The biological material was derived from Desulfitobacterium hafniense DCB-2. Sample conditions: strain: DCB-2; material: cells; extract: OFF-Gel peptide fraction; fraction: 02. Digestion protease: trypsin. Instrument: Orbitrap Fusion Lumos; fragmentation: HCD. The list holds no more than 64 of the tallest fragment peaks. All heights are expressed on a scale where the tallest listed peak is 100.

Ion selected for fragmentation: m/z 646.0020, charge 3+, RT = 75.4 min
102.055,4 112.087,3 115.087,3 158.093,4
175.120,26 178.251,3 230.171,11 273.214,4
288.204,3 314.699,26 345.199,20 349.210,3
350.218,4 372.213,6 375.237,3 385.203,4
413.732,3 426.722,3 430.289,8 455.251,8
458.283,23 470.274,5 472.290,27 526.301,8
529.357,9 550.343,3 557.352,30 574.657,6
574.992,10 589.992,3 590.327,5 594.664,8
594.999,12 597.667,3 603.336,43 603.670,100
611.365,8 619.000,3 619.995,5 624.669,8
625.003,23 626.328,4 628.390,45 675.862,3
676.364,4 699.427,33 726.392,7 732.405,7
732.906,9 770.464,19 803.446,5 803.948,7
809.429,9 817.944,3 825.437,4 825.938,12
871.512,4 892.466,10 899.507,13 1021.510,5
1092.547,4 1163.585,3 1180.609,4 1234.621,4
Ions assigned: y1+ +R 175.120 | y2+ +L 288.204 | y3+ +S 375.237 | y4+ +P 472.290 | y5++ +R 314.699 | y6++ +D 372.213 | b1+ +[TMT6plex]-D 345.199 | b2+ +L 458.283 | b3+ +V 557.352 | b4+ +A 628.390 | b5+ +A 699.427 | b6+ +A 770.464 | b7+ +E 899.507 | y1-NH3+ 158.093 | y5-NH3+ 611.365 | y6-NH3+ 726.392 | a2+ 430.289 | a3+ 529.357 | a7+ 871.512 | parent-CH4SO+++ 624.669 | Imm-E 102.055 | Imm-R-NH3 112.087 | intact tag 230.171
Proposed peptide: [TMT6plex]-DLVAAAEM[Oxidation]M[Oxidation]DRPSLR
Probability correct: 99%
Modifications: a TMT 6/10/11-plex tag on the N-terminus, oxidation on M8 and oxidation on M9; Chemical formula: C77[13C]4H139N22[15N]O27S2; Precursor error: +4.4 ppm; Matched intensity: 48%; From protein: D-lactate dehydrogenase (cytochrome) (Dhaf_3228, B8G1J4); Protein's organism: Desulfitobacterium hafniense; Residues the ladder does not order: none